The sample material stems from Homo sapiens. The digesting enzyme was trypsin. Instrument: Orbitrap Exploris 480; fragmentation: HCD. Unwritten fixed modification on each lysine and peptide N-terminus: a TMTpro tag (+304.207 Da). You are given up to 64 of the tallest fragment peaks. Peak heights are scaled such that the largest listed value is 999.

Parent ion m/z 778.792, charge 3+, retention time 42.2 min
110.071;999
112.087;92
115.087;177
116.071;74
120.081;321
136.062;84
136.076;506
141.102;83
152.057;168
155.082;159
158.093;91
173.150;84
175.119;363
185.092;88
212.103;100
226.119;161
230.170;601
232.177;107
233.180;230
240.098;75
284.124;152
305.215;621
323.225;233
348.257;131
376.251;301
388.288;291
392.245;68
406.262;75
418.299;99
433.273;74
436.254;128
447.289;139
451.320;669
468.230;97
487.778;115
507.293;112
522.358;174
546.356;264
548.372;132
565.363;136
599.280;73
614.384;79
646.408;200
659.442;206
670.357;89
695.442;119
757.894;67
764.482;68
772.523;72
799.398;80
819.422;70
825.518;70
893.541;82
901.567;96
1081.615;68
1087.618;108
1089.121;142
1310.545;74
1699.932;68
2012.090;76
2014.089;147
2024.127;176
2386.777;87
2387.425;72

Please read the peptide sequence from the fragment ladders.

Taking the precursor at m/z 778.792 with its charge of 3+, we get a neutral mass of 2333.354 Da.

Stepping through the y ions from the C-terminus, beginning from water plus a proton (19.018):
y1 451.320: +432.302 = K(+304.21)
y2 522.358: +71.038 = A
y4 764.482: +242.124 = a gap, perhaps E + L/I
Remaining mass between the last y ion and MH+: 1569.88 = an open gap

The b series is read from the N-terminus and starts from a proton (1.007):
b1 376.251: +375.244 = A with the terminal +304.21
b2 447.289: +71.038 = A
b3 546.356: +99.067 = V
b4 659.442: +113.086 = L/I
b5 772.523: +113.081 = L/I
b6 901.567: +129.044 = E
b(n) 1699.932: +798.365 = an open gap
Subtract the last b ion from the whole peptide (MH+, less water): 616.42 = an open gap

b 901.567 plus y 764.482 differs from the neutral mass plus two protons by 669.32 = an open gap
b 1699.932 plus y 764.482 differs from the neutral mass plus two protons by 129.05 = E
b 1699.932 plus y 522.358 differs from the neutral mass plus two protons by 113.08 = L/I

The steps fix AAVLLE[669.32]ELAK, where a mass stands for residues that they leave open. Read L as L or I.

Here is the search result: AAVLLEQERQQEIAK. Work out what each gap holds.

The gap of 669.32 is QERQQ, calculated 669.319.
The whole peptide comes to 2333.356 Da, against 2333.354 measured.

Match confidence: 99%
Ions assigned: immonium R-NH3 = 112.087 | whole tag = 305.215 | a1 = 348.257 | b1 = 376.251 | b2 = 447.289 | y1 = 451.320 | y2 = 522.358 | b3 = 546.356 | b4 = 659.442 | y4 = 764.482 | b5 = 772.523 | b6 = 901.567 | b12 = 1699.932